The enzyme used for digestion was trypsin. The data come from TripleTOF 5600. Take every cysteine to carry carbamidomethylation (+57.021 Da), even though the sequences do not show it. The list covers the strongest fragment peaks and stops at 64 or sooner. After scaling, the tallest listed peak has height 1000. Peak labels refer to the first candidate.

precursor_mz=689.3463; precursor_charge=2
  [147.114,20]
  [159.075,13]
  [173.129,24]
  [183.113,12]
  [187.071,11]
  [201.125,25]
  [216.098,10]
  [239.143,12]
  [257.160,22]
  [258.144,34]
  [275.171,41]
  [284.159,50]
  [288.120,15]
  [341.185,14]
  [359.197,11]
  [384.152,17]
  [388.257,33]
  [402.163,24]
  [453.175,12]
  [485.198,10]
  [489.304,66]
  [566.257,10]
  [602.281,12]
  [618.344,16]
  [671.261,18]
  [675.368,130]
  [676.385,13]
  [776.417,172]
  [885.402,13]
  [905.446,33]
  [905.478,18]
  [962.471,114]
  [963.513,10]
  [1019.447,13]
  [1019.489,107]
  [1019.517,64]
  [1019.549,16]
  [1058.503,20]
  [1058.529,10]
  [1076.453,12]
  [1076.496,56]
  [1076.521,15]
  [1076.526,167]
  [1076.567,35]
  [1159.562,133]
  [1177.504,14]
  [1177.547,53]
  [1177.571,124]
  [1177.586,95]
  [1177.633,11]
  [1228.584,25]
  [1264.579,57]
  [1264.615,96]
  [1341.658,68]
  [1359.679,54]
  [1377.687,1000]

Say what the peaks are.
147.11 y1, 275.17 y2, 388.26 y3, 489.30 y4, 618.34 y5, 675.37 y6, 776.42 y7, 905.45 y8, 962.47 y9, 1019.49 y10, 1076.52 y11, 1177.57 y12, 1264.62 y13, 201.13 b2, 359.20 b4, 602.28 b7, 257.16 y2-18, 258.14 y2-17, 1058.50 y11-18, 1159.56 y12-18, 183.11 b2-18, 284.16 b3-18, 341.19 b4-18, 173.13 a2, 1377.69 precursor, 216.10 internal TGG, 288.12 internal GET

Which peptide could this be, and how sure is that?
1. ISTGGGETGETLQK (99%)

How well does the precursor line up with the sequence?
Calculation gives m/z 689.3464, hence an error of -0.2 ppm.